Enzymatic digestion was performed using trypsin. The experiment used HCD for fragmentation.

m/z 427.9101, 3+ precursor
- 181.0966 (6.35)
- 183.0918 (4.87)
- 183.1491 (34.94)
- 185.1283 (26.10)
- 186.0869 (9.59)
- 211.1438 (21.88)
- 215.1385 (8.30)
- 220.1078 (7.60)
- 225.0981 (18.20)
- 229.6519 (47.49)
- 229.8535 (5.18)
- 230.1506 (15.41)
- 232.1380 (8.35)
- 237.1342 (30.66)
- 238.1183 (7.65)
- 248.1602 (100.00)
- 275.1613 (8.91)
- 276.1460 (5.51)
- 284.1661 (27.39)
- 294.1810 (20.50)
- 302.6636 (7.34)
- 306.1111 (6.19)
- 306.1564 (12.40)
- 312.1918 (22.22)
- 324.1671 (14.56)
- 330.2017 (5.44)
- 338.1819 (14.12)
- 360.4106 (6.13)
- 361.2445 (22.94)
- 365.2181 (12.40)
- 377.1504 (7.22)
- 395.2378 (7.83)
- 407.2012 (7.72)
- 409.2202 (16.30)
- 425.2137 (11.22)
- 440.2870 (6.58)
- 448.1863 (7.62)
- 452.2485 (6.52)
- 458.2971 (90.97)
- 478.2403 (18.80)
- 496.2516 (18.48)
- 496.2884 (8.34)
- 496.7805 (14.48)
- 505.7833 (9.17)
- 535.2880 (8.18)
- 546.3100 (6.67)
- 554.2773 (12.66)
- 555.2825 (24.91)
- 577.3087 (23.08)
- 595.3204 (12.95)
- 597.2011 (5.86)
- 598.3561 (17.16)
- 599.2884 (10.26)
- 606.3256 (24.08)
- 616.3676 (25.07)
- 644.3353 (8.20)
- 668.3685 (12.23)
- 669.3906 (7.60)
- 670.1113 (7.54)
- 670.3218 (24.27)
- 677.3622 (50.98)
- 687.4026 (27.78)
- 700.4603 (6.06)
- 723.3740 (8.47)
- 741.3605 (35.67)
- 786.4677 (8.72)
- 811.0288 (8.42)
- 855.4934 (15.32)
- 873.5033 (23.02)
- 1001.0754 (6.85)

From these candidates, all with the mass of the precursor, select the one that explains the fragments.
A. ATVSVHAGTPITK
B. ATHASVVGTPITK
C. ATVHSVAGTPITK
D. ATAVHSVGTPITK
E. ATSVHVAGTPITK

Answer: C

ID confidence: confident, 99%
Assigned peaks:
183.1491,int. PI-CO
211.1438,int. PI
215.1385,int. IT
225.0981,int. HS
229.6519,y4++
230.1506,y2-H2O
237.1342,int. VH
248.1602,y2
306.1564,int. VHS-H2O
312.1918,int. TPI
324.1671,int. VHS
338.1819,int. TVH
361.2445,y3
409.2202,b4
425.2137,int. TVHS
440.2870,y4-H2O
458.2971,y4
478.2403,b5-H2O
496.2516,b5
496.7805,y10-H2O++
505.7833,y10++
546.3100,y11-H2O++
577.3087,b6-H2O
595.3204,b6
598.3561,y6-H2O
616.3676,y6
669.3906,y7-H2O
687.4026,y7
723.3740,b8
786.4677,y8
855.4934,y9-H2O
873.5033,y9
Looks chimeric with: IAASM[+15.9949]AFK (2+), giving b2 185.1283, y2 294.1810, y3 365.2181, y5 599.2884, y6 670.3218, y7 741.3605